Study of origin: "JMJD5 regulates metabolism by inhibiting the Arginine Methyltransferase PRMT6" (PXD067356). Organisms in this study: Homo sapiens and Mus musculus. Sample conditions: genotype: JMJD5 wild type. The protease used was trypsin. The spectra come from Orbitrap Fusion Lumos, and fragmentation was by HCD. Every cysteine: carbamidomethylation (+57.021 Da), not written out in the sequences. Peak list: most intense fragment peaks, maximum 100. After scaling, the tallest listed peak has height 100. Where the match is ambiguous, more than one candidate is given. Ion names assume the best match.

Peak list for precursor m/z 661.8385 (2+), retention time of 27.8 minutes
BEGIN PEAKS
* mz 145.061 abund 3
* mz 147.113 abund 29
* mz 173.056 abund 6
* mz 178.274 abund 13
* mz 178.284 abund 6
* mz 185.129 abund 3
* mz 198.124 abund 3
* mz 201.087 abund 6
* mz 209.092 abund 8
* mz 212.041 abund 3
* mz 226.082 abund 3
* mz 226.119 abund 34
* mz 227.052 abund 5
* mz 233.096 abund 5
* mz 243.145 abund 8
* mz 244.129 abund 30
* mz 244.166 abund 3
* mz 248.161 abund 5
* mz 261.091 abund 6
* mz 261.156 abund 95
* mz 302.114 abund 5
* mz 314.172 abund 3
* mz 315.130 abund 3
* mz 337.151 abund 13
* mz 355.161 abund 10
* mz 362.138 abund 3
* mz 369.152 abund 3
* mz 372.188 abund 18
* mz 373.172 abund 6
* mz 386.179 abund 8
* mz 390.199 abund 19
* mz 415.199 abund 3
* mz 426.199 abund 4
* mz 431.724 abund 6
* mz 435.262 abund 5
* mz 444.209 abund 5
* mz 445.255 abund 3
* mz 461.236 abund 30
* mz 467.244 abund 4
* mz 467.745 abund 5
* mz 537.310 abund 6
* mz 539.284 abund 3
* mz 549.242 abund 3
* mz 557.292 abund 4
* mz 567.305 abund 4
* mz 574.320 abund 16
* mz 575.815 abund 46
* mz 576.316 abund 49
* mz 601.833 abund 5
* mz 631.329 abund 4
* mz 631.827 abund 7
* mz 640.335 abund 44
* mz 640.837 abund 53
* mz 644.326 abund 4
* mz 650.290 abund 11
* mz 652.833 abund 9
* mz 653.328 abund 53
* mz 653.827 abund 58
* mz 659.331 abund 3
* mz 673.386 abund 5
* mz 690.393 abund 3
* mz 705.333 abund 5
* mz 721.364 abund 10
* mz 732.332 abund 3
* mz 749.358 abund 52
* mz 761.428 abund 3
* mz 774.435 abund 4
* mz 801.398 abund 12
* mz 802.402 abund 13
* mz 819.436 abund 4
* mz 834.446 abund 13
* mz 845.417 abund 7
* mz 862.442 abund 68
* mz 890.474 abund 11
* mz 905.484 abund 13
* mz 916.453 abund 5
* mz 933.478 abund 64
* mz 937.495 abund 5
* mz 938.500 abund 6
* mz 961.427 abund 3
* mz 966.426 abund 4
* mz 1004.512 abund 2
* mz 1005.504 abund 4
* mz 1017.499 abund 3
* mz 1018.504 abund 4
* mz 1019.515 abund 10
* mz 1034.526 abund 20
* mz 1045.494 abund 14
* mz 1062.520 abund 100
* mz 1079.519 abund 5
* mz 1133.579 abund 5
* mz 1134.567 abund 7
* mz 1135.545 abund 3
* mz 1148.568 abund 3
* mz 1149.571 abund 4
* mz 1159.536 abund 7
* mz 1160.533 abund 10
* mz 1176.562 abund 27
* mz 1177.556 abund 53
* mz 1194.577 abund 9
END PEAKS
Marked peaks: 147.113 is y1 +K | 261.156 is y2 +N | 390.199 is y3 +E | 461.236 is y4 +A | 574.320 is y5 +L | 673.386 is y6 +V | 774.435 is y7 +T | 937.495 is y8 +Y | 575.815 is y10(2+) +GR | 173.056 is b1 +[+43.0058]-E | 386.179 is b3 +GR | 549.242 is b4 +Y | 650.290 is b5 +T | 749.358 is b6 +V | 862.442 is b7 +L | 431.724 is b7(2+) | 933.478 is b8 +A | 467.244 is b8(2+) | 1062.520 is b9 +E | 1176.562 is b10 +N | 243.145 is y2-H2O | 244.129 is y2-NH3 | 372.188 is y3-H2O | 373.172 is y3-NH3 | 444.209 is y4-NH3 | 557.292 is y5-NH3 | 567.305 is y10-NH3(2+) | 369.152 is b3-NH3 | 732.332 is b6-NH3 | 845.417 is b7-NH3 | 916.453 is b8-NH3 | 1045.494 is b9-NH3 | 1159.536 is b10-NH3 | 145.061 is a1 | 721.364 is a6 | 834.446 is a7 | 905.484 is a8 | 1034.526 is a9 | 1148.568 is a10 | 652.833 is prec-H2O(2+) | 653.328 is prec-NH3(2+) | 185.129 is int LA | 201.087 is int AE | 314.172 is int LAE | 315.130 is int AEN | 467.745 is b8(2+)+i | 576.316 is y10(2+)+i | 653.827 is prec-NH3(2+)+i | 938.500 is y8+i | 1149.571 is a10+i | 1160.533 is b10-NH3+i
Suggested sequence: [+43.0058]-EGRYTVLAENK [85%]
PTMs: carbamylation on the N-terminus
Error: -0.1 ppm
Share of listed intensity explained: 70%
From protein: Splicing factor, suppressor of white-apricot homolog (SFSWAP, Q12872)
Position in protein: 262-272
Order taken from the database: G2-R3